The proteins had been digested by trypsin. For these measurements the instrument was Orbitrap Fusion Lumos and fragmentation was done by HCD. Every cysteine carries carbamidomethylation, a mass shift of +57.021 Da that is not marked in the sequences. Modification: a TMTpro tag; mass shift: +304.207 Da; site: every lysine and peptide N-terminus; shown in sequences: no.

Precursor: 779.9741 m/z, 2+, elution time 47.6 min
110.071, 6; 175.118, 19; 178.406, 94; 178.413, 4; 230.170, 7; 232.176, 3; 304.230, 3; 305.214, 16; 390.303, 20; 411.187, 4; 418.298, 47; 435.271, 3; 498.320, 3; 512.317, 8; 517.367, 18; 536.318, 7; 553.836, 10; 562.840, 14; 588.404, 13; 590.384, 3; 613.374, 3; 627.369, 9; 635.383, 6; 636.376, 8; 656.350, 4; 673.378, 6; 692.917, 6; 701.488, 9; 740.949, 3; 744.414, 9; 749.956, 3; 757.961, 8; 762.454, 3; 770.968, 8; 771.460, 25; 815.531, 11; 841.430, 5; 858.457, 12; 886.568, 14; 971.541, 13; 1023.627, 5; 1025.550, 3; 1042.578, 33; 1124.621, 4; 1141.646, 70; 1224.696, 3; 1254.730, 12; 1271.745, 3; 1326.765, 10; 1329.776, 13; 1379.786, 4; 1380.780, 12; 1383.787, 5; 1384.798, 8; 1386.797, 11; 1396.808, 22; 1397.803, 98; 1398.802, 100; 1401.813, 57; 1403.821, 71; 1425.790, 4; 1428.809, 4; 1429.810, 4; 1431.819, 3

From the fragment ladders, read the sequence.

From precursor m/z 779.9741 and charge 2+, the neutral mass comes to 1557.934 Da.

y ions in order from the C-terminus, measured from water plus a proton (19.018):
y1 175.118: +156.100 = R
y3 435.271: +260.153 = a gap (could be F + L/I, in either order)
y4 536.318: +101.047 = T
y5 673.378: +137.060 = H
y6 744.414: +71.036 = A
y7 858.457: +114.043 = N
y8 971.541: +113.084 = L/I
y9 1042.578: +71.037 = A
y10 1141.646: +99.068 = V
Delta mass, final y ion to intact peptide (MH+): 417.29 = L/I with the terminal +304.21

b ions: N-terminus first, starting mass one proton (1.007):
b1 418.298: +417.291 = L/I with the terminal +304.21
b2 517.367: +99.069 = V
b3 588.404: +71.037 = A
b4 701.488: +113.084 = L/I
b5 815.531: +114.043 = N
b6 886.568: +71.037 = A
b7 1023.627: +137.059 = H
b9 1271.745: +248.118 = a gap (could be F + T, in either order)
How far from the last b ion to MH+ minus water? 269.19 = a gap (could be L/I + R, in either order)

Across the two ladders, b 1271.745 to the complement of y 435.271: 147.07 = F
Across the two ladders, b 1271.745 to the complement of y 175.118: 113.09 = L/I

Result: IVALNAHTFLR, 1557.932 Da (calculated). Telling L from I takes more than these masses.

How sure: firm, 99%
Fragment annotation: 110.071 -> immonium H; 175.118 -> y1; 305.214 -> whole tag; 390.303 -> a1; 418.298 -> b1; 435.271 -> y3; 512.317 -> b7++; 517.367 -> b2; 536.318 -> y4; 553.836 -> b8-H2O++; 562.840 -> b8++; 588.404 -> b3; 627.369 -> b9-H2O++; 636.376 -> b9++; 656.350 -> y5-NH3; 673.378 -> y5; 692.917 -> b10++; 701.488 -> b4; 744.414 -> y6; 770.968 -> precursor-H2O++; 771.460 -> precursor-NH3++; 815.531 -> b5; 841.430 -> y7-NH3; 858.457 -> y7; 886.568 -> b6; 971.541 -> y8; 1023.627 -> b7; 1025.550 -> y9-NH3; 1042.578 -> y9; 1124.621 -> y10-NH3; 1141.646 -> y10; 1271.745 -> b9